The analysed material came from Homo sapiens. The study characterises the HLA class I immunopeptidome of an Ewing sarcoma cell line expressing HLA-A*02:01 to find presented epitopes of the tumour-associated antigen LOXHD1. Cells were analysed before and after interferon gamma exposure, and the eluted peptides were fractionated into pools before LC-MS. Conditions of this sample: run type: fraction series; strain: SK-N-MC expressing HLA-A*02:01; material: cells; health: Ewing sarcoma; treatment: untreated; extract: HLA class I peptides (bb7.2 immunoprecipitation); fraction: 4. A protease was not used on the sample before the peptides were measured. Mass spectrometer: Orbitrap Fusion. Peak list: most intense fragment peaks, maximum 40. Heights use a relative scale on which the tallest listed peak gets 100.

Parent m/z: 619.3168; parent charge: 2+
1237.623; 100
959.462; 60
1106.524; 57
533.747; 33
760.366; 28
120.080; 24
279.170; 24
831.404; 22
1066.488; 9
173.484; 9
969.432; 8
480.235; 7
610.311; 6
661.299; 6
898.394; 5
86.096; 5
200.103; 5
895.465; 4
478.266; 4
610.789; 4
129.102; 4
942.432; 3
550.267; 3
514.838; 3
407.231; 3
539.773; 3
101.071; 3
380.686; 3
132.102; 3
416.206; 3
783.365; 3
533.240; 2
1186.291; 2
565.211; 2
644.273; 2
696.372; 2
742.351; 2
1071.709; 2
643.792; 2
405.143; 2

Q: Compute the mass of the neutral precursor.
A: The neutral mass is 1236.619 Da, from (m/z − 1.00728) × 2.

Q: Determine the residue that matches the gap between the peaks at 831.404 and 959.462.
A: The gap comes to 128.058. The residue that fits is glutamine (Q), residue mass 128.059.

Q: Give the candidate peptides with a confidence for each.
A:
- KQM(ox)EQVAQFL | confident, 99%

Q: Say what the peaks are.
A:
- 86.096: L/I immonium
- 101.071: Q immonium
- 120.080: F immonium
- 132.102: y1
- 200.103: internal-AQ
- 279.170: y2
- 380.686: b6++
- 405.143: internal-QM(ox)E
- 407.231: y3
- 416.206: b7++
- 478.266: y4
- 480.235: b8++
- 533.240: b4
- 610.311: precursor-H2O++
- 644.273: b5-NH3
- 661.299: b5
- 696.372: b6-CH4SO
- 742.351: b6-H2O
- 760.366: b6
- 831.404: b7
- 895.465: b8-CH4SO
- 942.432: b8-NH3
- 959.462: b8
- 1106.524: b9
- 1237.623: precursor

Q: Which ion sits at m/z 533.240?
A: The annotation at m/z 533.240 is b4, which stands for the first 4 residues (KQME), charge 1+.